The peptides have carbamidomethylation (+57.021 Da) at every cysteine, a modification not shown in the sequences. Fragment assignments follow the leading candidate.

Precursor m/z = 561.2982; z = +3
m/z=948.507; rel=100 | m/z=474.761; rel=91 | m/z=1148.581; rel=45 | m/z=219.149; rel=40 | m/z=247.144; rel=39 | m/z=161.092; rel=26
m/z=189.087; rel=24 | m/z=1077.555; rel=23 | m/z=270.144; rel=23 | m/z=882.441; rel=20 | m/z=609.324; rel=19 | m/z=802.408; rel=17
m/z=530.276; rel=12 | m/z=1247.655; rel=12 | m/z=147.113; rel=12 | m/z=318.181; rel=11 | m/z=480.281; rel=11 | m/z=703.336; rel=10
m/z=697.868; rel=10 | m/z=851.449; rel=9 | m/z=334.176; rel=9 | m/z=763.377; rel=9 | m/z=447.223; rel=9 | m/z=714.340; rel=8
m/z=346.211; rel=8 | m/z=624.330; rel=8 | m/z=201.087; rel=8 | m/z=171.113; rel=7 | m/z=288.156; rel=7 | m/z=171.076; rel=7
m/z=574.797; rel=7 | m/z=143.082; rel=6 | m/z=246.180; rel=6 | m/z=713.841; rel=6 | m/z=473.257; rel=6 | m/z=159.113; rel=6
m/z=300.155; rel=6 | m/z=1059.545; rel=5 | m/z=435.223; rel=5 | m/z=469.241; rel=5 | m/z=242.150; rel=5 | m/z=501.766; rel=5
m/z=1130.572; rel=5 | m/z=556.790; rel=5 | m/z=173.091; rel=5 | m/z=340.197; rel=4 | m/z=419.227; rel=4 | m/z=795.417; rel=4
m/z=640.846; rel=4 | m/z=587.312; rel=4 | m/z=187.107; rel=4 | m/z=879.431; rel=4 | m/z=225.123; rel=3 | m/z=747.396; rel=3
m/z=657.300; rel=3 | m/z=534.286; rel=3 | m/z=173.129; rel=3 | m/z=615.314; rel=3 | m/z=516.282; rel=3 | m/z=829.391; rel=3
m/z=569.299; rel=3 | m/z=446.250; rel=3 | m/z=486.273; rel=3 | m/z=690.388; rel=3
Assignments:
147.11,y1
159.11,internal SV-CO
161.09,a2
171.08,b2-H2O
171.11,internal VA
173.09,internal AE-CO
187.11,internal SV
189.09,b2
201.09,internal AE
219.15,internal VF-CO
246.18,y2
247.14,internal VF
270.14,b3-H2O
288.16,b3
300.16,internal VAE
318.18,internal FVA
334.18,internal SVF
340.20,internal PK(+114.04)
346.21,internal VFV
435.22,b4
447.22,internal FVAE
469.24,internal EPK(+114.04)
474.76,y7++
480.28,y4
516.28,b5-H2O
530.28,y8-H2O++
534.29,b5
574.80,y9++
587.31,b6-H2O
609.32,y5
624.33,y10++
697.87,y11++
703.34,internal PK(+114.04)ESF
747.40,y12++
802.41,internal PK(+114.04)ESFV
851.45,y6
948.51,y7
1059.55,y8-H2O
1077.56,y8
1130.57,y9-H2O
1148.58,y9
1247.66,y10
Candidates:
#1 TSVFVAEPK(+114.04)ESFVK | 99%
PTMs: a diglycine remnant of ubiquitin on K9
Molecular formula: C77H120N18O24
Explained intensity: 85%
From protein: Myosin-2 (Myh2, G3UW82)
Protein positions: 36-49
Protein's organism: Mus musculus
Neutral mass: 1680.873 Da
Order not fixed by the main ion series: T1-S2, S11-F12

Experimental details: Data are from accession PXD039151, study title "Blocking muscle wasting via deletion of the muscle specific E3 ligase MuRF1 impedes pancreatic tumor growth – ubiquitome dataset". The specimen is from Mus musculus. Tibialis anterior muscles pooled per group (3-6 mice), proteins extracted and trypsin digested, diGly (K-ε-GG) peptides enriched with the PTMScan Ubiquitin Remnant Motif kit, LC-MS/MS on Orbitrap Fusion Lumos. Experimental condition: material: tibialis anterior muscle (pooled); extract: diGly (K-ε-GG) ubiquitin remnant peptide enrichment. enzyme=trypsin. Instrument used: Orbitrap Fusion Lumos. Fragmentation used: HCD.